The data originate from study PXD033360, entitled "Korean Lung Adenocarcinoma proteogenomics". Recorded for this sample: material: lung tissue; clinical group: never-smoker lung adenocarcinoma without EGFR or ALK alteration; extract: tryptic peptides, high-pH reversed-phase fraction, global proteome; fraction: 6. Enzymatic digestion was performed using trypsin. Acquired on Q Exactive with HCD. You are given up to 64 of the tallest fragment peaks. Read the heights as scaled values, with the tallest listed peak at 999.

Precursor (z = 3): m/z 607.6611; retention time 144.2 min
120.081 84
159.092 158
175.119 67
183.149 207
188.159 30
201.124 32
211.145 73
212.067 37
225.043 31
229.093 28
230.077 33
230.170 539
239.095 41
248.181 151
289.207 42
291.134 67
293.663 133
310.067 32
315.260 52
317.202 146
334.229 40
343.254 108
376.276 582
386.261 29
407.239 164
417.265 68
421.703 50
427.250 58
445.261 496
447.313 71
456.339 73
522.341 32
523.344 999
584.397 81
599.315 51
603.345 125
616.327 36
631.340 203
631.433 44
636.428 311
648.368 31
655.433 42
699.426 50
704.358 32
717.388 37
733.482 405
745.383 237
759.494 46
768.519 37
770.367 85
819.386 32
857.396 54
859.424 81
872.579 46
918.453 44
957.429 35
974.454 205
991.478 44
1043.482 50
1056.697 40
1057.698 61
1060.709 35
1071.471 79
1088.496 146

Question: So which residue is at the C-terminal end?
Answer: The residue is lysine (K).

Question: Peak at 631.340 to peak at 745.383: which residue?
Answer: The difference is 114.043, which corresponds to asparagine (N), residue mass 114.043.

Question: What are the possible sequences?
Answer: [+229.1629]-SQWNNDNPLFK[+229.1629], high

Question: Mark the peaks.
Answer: imm(F) (120.081); imm(W) (159.092); int PL-CO (183.149); int PL (211.145); int NN (229.093); int ND (230.077); tag ion (230.170); a1 (289.207); b1 (317.202); y1 (376.276); a2 (417.265); b2-H2O (427.250); b2 (445.261); y2 (523.344); a3 (603.345); b3 (631.340); y3 (636.428); a4 (717.388); y4 (733.482); b4 (745.383); b5 (859.424); b6-NH3 (957.429); b6 (974.454); b7-NH3 (1071.471); b7 (1088.496)
Likely also present: [+229.1629]-LLQAIAK[+229.1629] (2+, m/z 607.92): y2 (447.313); b2 (456.339); b3 (584.397); y4 (631.433); b4 (655.433); y5 (759.494); b5 (768.519); y6 (872.579)